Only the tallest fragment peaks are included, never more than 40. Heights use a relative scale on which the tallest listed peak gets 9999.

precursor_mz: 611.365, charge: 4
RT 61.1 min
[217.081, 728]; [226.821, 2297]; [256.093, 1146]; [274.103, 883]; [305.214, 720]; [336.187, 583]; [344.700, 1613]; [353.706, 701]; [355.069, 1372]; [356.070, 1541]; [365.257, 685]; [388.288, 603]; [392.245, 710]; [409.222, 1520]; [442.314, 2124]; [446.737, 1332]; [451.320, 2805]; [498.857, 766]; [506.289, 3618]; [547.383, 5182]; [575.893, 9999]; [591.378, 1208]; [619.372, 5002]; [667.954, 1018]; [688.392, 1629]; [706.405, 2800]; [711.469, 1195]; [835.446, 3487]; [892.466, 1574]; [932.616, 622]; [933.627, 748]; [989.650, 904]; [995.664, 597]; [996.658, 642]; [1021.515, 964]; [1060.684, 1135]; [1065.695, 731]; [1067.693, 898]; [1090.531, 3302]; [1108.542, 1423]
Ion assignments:
451.32 y1
442.31 y2 2+
498.86 y3 2+
547.38 y4 2+
365.26 y4 3+
575.89 y5 2+
667.95 y7 2+
711.47 y8 2+
392.25 b1
506.29 b2
619.37 b3
706.41 b4
835.45 b5
892.47 b6
1021.52 b7
1108.54 b8
688.39 b4-H2O
1090.53 b8-H2O
591.38 a3
217.08 SE internal
256.09 SEG-H2O internal
274.10 SEG internal
305.21 intact tag
Putative peptide: [+304.2071]-SNISEGESIAGPLK[+304.2071]K[+304.2071] (confidence 99%)
Modified residues: a TMTpro tag on the N-terminus, a TMTpro tag on K14 and a TMTpro tag on K15; Elemental formula: C89[13C]21H187N21[15N]6O33; Monoisotopic mass: 2441.4311 Da; Share of listed intensity explained: 75%; Cleavages seen: 13 of 14; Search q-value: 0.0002; Species: Bdellovibrio bacteriovorus; Precursor neutral mass: 2441.431 Da; Residues the ladder does not order: I9-A10

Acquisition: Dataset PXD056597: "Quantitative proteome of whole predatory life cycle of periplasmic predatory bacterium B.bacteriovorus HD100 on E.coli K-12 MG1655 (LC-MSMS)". The sample was prepared from Bdellovibrio bacteriovorus HD100. Sample conditions: strain: HD100 and K-12 MG1655; material: cell pellet; genotype: wild type; medium: Ca/HEPES buffer. The protease used was trypsin. Spectra from Orbitrap Fusion Lumos.